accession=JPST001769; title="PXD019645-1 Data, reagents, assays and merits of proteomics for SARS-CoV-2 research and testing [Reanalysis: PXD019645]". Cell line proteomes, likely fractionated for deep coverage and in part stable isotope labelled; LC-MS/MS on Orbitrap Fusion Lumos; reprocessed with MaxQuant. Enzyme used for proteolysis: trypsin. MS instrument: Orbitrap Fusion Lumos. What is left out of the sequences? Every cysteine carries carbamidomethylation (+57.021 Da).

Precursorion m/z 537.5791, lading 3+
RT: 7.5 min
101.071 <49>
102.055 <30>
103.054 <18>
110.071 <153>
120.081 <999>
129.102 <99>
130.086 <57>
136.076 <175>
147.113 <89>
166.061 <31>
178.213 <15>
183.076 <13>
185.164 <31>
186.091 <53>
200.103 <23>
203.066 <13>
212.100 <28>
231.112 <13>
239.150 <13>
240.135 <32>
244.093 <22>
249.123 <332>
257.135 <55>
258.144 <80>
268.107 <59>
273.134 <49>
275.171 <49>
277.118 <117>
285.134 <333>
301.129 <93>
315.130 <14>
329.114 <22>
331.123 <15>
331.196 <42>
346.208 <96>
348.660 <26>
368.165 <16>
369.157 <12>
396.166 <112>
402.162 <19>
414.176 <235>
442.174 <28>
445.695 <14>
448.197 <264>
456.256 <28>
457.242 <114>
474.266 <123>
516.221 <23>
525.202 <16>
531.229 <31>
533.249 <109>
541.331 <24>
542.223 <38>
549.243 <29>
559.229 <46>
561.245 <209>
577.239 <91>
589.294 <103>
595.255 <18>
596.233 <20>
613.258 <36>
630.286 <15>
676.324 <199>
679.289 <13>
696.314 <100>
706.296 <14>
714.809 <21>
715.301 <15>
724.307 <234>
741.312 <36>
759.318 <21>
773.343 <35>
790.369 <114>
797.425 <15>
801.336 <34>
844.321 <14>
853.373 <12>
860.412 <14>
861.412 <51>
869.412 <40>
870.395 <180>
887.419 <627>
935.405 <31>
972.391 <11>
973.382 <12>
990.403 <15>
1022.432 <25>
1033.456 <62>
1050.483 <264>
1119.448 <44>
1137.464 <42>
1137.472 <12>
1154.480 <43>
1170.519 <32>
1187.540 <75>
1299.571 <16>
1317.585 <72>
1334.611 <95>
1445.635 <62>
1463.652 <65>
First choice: FEFHYPNSDQAQK
Assignment confidence: confident, 99%
Calculated mass: 1609.7161 Da
Intensity explained: 86%
Cleavages seen: 12 of 12
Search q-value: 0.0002
Residues the ladder does not order: none
What each peak is: Imm-Q 101.07, Imm-E 102.06, Imm-H 110.07, Imm-F 120.08, y1-H2O 129.10, y1-NH3 130.09, Imm-Y 136.08, y1 147.11, int QA 200.10, int SD 203.07, int DQ 244.09, a2 249.12, y2-NH3 258.14, int HY-CO 273.13, y2 275.17, b2 277.12, int FH 285.13, int HY 301.13, int DQA 315.13, int SDQ 331.12, y3 346.21, int EFH-H2O 396.17, int SDQA 402.16, int EFH 414.18, int FHY 448.20, y4-H2O 456.26, y4-NH3 457.24, y4 474.27, a4 533.25, int PNSDQ 542.22, b4 561.25, int EFHY 577.24, y5 589.29, int PNSDQA 613.26, y6 676.32, a5 696.31, b5-H2O 706.30, b5 724.31, y7-NH3 773.34, y7 790.37, y8-H2O 869.41, y8-NH3 870.40, y8 887.42, b7 935.41, b8 1022.43, y9-NH3 1033.46, y9 1050.48, b9-H2O 1119.45, b9 1137.46, y10-NH3 1170.52, y10 1187.54, y11-NH3 1317.59, y11 1334.61, y12-H2O 1445.64, y12 1463.65